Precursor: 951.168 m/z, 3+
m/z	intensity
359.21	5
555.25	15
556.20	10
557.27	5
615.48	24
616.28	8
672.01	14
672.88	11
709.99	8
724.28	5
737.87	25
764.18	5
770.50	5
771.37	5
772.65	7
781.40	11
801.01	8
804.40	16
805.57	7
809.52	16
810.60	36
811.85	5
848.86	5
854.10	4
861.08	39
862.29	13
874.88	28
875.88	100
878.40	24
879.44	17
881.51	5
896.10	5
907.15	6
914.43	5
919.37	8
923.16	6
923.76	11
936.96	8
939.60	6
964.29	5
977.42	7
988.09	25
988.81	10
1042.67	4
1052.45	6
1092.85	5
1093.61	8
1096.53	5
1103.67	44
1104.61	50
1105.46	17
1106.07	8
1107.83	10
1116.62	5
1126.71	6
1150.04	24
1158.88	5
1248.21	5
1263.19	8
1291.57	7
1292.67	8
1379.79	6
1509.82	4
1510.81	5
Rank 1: (tmt)-EPGPPGLSHQLMSGMPGAPLLPEGPR
Est. probability: 99%
Close rivals: none close
Theoretical neutral mass: 2850.4723 Da
Matched intensity: 47%
Cleavages seen: 14 of 25
Organism: Homo sapiens
What each peak is:
359.21	5	b1
555.25	15	y5
556.20	10	unknown
557.27	5	unknown
615.48	24	b10²⁺
616.28	8	unknown
672.01	14	b11²⁺
672.88	11	unknown
709.99	8	unknown
724.28	5	unknown
737.87	25	b12²⁺
764.18	5	unknown
770.50	5	unknown
771.37	5	unknown
772.65	7	unknown
781.40	11	y7
801.01	8	unknown
804.40	16	unknown
805.57	7	unknown
809.52	16	b14²⁺
810.60	36	unknown
811.85	5	unknown
848.86	5	unknown
854.10	4	unknown
861.08	39	unknown
862.29	13	unknown
874.88	28	b15²⁺
875.88	100	y17²⁺
878.40	24	y8
879.44	17	y8+i
881.51	5	unknown
896.10	5	unknown
907.15	6	unknown
914.43	5	b16-H2O²⁺
919.37	8	unknown
923.16	6	unknown
923.76	11	b16²⁺
936.96	8	unknown
939.60	6	unknown
964.29	5	unknown
977.42	7	unknown
988.09	25	y19²⁺
988.81	10	unknown
1042.67	4	unknown
1052.45	6	unknown
1092.85	5	b20²⁺
1093.61	8	unknown
1096.53	5	unknown
1103.67	44	y11
1104.61	50	unknown
1105.46	17	unknown
1106.07	8	unknown
1107.83	10	unknown
1116.62	5	unknown
1126.71	6	unknown
1150.04	24	unknown
1158.88	5	unknown
1248.21	5	unknown
1263.19	8	unknown
1291.57	7	y13
1292.67	8	unknown
1379.79	6	unknown
1509.82	4	y15
1510.81	5	y15+i

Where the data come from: Species of origin: Homo sapiens. Conditions of this sample: material: cells (streptavidin-enriched proximity-labeled proteins); genotype: doxycycline-inducible AT1R-APEX overexpression; extract: biotin-streptavidin enrichment; method: TMT multiplexed labeling, Orbitrap. The protease used was trypsin. Fragmented by CID. Expect fragment mass errors of up to 0.5 m/z.